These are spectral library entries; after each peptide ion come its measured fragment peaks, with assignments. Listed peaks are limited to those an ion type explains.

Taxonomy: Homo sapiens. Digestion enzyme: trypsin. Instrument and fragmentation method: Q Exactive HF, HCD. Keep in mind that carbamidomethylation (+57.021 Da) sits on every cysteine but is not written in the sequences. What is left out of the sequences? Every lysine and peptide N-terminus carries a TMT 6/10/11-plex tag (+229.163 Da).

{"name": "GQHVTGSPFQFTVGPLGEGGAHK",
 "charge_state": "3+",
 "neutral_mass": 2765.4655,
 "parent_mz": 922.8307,
 "peaks": [[110.072, 23, "H immonium"], [120.081, 24, "F immonium"], [155.082, 18, "GP internal"], [217.134, 39, "PF-CO internal"], [230.170, 53, "cleaved tag"], [245.128, 26, "PF internal"], [257.171, 17, "y2++"], [276.134, 14, "FQ internal"], [276.658, 21, "b3++"], [326.192, 20, "b4++"], [349.711, 10, "y5++"], [373.187, 49, "PFQ internal"], [376.276, 77, "y1"], [376.716, 12, "b5++"], [387.255, 13, "a2"], [405.227, 20, "b6++"], [415.250, 37, "b2"], [439.738, 63, "b7-H2O++"], [442.743, 16, "y7++"], [448.743, 34, "b7++"], [488.264, 15, "b8-H2O++"], [497.269, 10, "b8++"], [513.335, 74, "y2"], [524.314, 33, "a3"], [547.813, 10, "y9++"], [552.309, 100, "b3"], [570.804, 21, "b9++"], [576.323, 11, "y10++"], [584.372, 16, "y3"], [623.383, 24, "y4-H2O"], [634.833, 27, "b10++"], [635.335, 32, "b10++ M+1"], [641.393, 19, "y4"], [651.378, 68, "b4"], [698.415, 61, "y5"], [752.426, 29, "b5"], [809.447, 32, "b6"], [827.458, 16, "y6"], [868.484, 29, "a7"], [878.468, 53, "b7-H2O"], [884.479, 49, "y7"], [896.479, 72, "b7"], [997.565, 11, "y8"], [1094.616, 26, "y9"], [1140.600, 17, "b9"], [1151.638, 41, "y10"], [1268.659, 10, "b10"]]}
Estimated probability: 99%